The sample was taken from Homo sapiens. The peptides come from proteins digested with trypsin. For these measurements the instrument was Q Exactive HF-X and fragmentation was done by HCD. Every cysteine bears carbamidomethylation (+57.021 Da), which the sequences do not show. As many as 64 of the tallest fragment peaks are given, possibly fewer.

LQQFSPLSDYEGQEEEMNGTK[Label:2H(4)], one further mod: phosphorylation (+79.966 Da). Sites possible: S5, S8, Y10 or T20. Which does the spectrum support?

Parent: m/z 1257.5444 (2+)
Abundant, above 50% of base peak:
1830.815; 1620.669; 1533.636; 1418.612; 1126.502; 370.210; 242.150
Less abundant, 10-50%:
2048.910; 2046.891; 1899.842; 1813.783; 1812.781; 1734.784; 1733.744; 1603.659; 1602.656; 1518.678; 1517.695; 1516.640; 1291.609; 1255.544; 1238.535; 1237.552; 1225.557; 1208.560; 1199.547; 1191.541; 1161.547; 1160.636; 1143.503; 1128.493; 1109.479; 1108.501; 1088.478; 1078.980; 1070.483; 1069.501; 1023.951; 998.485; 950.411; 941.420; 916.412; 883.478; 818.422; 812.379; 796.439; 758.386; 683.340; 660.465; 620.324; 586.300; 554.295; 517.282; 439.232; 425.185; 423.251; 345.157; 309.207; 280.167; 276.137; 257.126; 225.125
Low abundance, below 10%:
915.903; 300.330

Agreement with y16 2+ at 915.903, y14 at 1620.669 and y16 at 1830.815 is found for S5 but not for S8. y12 at 1418.612, y14 at 1620.669 and y16 at 1830.815 will fit S5 but will not fit Y10. Localization to S5 is in line with y10 at 1126.502, y14 at 1620.669 and y16 at 1830.815; localization to T20 is not. LQQFS[Phospho]PLSDYEGQEEEMNGTK[Label:2H(4)], modified at S5.

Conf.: almost certain, 99%
Annotated peaks:
- b2-NH3, 225.125
- b2, 242.150
- internal-QQ, 257.126
- internal-QF, 276.137
- y3, 309.207
- b3, 370.210
- y4, 423.251
- b4, 517.282
- y5, 554.295
- b5-H3PO4, 586.300
- y6, 683.340
- b7-H3PO4, 796.439
- y7, 812.379
- b8-H3PO4, 883.478
- y16 2+, 915.903
- y16 2+ iso1, 916.412
- y8, 941.420
- y17-H3PO4 2+, 950.411
- b9-H3PO4, 998.485
- y18-H3PO4 2+, 1023.951
- y10-H2O, 1108.501
- y10-NH3, 1109.479
- y10, 1126.502
- b10-H3PO4, 1161.547
- parent-H3PO4 2+, 1208.560
- y11, 1255.544
- y12, 1418.612
- y13, 1533.636
- y14-H2O, 1602.656
- y14-NH3, 1603.659
- y14, 1620.669
- y15, 1733.744
- y16-H2O, 1812.781
- y16-NH3, 1813.783
- y16, 1830.815
- y17-H3PO4, 1899.842
- y18-H3PO4, 2046.891